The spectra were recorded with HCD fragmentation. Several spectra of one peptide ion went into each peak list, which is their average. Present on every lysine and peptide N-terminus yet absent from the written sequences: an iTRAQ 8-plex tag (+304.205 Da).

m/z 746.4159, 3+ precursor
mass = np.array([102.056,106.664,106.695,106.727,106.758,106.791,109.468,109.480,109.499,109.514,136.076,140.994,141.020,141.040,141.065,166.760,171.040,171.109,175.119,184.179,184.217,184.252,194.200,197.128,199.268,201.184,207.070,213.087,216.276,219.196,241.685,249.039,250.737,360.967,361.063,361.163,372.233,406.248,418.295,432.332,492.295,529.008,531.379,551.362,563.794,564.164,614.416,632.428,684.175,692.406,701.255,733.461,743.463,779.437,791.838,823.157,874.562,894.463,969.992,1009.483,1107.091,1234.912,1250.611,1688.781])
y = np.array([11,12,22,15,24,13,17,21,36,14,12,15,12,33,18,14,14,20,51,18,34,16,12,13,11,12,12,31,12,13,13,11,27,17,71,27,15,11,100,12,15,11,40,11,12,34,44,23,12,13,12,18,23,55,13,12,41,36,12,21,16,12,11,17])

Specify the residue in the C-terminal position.
R, that is, arginine.

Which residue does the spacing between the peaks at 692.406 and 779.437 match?
The spacing of 87.031 matches serine (S), whose residue mass is 87.032.

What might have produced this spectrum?
LITELIGSPDDSSLGFLR, firm

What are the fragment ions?
b1	418.295
y7	779.437
y1	175.119
b3-H2O	614.416
b5	874.562
b2	531.379
y8	894.463
b4-H2O	743.463
b3	632.428
y9	1009.483
y4	492.295
y6	692.406
y12	1250.611
Imm-E	102.056

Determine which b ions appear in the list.
b1, b2, b3 and b5.

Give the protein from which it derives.
Mitogen-activated protein kinase 4 (MPK4, Q39024), residues 255 to 272 (not unique: other genes encoding it, 1).

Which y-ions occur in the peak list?
y1, y4, y6, y7, y8, y9 and y12.